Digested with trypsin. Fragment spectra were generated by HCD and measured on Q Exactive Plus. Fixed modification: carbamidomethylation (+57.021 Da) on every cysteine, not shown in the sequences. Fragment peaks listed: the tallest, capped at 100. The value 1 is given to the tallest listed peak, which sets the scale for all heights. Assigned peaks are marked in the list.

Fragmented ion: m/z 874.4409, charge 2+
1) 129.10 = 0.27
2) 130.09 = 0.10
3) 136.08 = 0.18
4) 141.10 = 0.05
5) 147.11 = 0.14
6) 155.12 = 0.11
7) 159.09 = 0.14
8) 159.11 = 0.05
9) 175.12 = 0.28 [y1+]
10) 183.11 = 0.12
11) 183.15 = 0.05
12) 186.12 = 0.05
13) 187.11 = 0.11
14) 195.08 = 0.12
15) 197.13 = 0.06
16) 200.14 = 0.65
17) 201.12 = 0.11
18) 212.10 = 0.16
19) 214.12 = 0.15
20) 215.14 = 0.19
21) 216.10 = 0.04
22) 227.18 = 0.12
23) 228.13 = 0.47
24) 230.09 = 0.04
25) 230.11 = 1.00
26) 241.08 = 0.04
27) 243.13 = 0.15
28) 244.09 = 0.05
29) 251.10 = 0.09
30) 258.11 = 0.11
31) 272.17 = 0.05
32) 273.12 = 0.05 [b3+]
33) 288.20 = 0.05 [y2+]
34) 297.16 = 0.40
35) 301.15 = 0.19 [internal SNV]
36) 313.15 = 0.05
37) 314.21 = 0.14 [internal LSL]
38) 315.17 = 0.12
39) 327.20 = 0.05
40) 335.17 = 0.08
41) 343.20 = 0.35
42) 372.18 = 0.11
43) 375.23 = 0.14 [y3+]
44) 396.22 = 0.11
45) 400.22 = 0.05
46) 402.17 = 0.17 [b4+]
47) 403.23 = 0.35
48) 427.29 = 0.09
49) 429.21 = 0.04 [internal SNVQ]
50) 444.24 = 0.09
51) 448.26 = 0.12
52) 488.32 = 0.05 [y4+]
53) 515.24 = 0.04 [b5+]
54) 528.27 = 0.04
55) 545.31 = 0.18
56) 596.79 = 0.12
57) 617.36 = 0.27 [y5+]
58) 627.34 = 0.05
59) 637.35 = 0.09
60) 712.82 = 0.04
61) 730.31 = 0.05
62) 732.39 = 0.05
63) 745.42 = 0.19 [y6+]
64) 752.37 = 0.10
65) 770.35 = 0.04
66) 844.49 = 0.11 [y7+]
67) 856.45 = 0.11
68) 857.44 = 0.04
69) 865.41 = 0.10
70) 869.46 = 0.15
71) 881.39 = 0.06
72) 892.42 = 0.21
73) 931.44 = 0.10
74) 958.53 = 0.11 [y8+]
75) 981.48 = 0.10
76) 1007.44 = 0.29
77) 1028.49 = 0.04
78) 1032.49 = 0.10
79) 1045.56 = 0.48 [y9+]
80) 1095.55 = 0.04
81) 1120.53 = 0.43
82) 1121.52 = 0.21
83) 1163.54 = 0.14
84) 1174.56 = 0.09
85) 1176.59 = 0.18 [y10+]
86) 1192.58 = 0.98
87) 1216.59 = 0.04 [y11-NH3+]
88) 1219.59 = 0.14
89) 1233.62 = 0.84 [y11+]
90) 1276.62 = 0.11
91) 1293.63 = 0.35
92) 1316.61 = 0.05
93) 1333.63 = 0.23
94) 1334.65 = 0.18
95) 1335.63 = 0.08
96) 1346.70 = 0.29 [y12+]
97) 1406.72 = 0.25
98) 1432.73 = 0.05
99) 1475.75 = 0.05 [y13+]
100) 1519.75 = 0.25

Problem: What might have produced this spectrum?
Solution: GSQELGMSNVQELSLR (0.90)
Likely interfering peptide: NISVNVLDCDTIGQAK/2 at m/z 873.94, with y1+ 147.11, b2+ 228.13, b3+ 315.17, y4+ 403.23, b5+ 528.27, b6+ 627.34, y8+ 892.42, y9+ 1007.44, y10+ 1120.53, y11+ 1219.59, y12+ 1333.63